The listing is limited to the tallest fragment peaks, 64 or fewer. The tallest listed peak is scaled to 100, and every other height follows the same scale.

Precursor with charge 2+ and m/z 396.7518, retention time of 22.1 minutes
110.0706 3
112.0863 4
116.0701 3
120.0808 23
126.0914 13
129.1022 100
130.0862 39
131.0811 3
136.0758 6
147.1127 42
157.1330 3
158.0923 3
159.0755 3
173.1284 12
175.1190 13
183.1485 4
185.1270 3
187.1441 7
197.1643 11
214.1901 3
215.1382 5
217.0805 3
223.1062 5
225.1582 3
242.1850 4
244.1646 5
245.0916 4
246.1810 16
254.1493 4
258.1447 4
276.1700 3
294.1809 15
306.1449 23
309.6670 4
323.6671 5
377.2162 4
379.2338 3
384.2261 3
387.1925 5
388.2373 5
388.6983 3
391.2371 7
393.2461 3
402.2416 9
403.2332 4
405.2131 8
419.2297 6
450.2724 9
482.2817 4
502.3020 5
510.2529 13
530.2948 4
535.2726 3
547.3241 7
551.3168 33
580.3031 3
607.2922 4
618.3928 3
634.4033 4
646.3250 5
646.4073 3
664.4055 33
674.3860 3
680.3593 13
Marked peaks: {"147.1127": "y1 +K", "246.1810": "y2 +V", "393.2461": "y3 +F", "450.2724": "y4 +G", "551.3168": "y5 +T", "664.4055": "y6 +L", "242.1850": "b2 +KL", "547.3241": "b5 +TGF", "129.1022": "y1-18", "130.0862": "y1-17", "225.1582": "b2-17", "530.2948": "b5-17", "214.1901": "a2", "388.2373": "parent-17^2+", "306.1449": "int(TGF)", "405.2131": "int(TGFV)", "419.2297": "int(LTGF)", "120.0808": "immonium F"}
Suggested sequence: KLTGFVK (confidence 99%)
Modifications: none; Elemental formula: C38H65N9O9; Calculated mass: 791.4905 Da; Precursor mass error: -1.9 ppm; Bonds covered: 6 of 6; Precursor neutral mass: 791.489 Da; Residues the ladder does not order: none

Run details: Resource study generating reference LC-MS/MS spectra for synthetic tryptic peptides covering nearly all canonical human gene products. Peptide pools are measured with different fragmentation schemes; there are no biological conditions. Sample details: run type: standard. The experiment used HCD for fragmentation. These are synthetic peptides, not a digest.